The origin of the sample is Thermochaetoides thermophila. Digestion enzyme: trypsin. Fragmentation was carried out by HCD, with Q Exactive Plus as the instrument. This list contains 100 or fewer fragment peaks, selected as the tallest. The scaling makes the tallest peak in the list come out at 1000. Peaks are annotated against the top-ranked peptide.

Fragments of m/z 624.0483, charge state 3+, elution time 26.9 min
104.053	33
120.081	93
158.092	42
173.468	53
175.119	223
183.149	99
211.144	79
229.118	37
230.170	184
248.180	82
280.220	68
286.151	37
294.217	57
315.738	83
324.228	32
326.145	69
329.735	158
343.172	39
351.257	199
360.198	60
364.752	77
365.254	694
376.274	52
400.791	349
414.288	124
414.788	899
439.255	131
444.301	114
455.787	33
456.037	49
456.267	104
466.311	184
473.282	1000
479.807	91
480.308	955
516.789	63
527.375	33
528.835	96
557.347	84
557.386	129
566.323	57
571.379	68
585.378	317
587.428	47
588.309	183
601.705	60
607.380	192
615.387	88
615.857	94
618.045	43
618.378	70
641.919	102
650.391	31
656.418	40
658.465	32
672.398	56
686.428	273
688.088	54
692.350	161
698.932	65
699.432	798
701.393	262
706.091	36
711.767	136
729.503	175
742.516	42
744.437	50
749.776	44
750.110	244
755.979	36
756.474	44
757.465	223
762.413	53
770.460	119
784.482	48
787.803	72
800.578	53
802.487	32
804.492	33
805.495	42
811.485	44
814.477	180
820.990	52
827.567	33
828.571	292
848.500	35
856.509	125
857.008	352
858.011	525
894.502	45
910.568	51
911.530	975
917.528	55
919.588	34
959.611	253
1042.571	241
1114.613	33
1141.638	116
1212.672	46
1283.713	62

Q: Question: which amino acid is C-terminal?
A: The residue is arginine (R).

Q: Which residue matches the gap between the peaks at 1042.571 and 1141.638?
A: A gap of 99.067 fits valine (V), residue mass 99.068.

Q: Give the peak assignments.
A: 175.119 (y1 +R), 360.198 (y3 +GQ), 473.282 (y4 +L), 588.309 (y5 +D), 701.393 (y6 +L), 814.477 (y7 +L), 911.530 (y8 +P), 456.267 (y8^2+), 1042.571 (y9 +M), 1141.638 (y10 +V), 1212.672 (y11 +A), 1283.713 (y12 +A), 587.428 (b1 +(+229.16)-K(+229.16)), 294.217 (b1^2+), 658.465 (b2 +A), 329.735 (b2^2+), 729.503 (b3 +A), 365.254 (b3^2+), 828.571 (b4 +V), 414.788 (b4^2+), 959.611 (b5 +M), 480.308 (b5^2+), 528.835 (b6^2+ +P), 585.378 (b7^2+ +L), 641.919 (b8^2+ +L), 699.432 (b9^2+ +D), 755.979 (b10^2+ +L), 784.482 (b11^2+ +G), 158.092 (y1-NH3), 286.151 (y2-NH3), 343.172 (y3-NH3), 894.502 (y8-NH3), 800.578 (a4), 618.045 (parent-H2O^3+), 618.378 (parent-NH3^3+), 183.149 (int(PL-CO)), 211.144 (int(PL)), 229.118 (int(LD)), 324.228 (int(PLL)), 439.255 (int(PLLD)), 104.053 (imm(M)), 230.170 (intact tag), 756.474 (b10^2+ iso1)

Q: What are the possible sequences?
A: (+229.16)-K(+229.16)AAVMPLLDLGQR
Assignment confidence: 0.99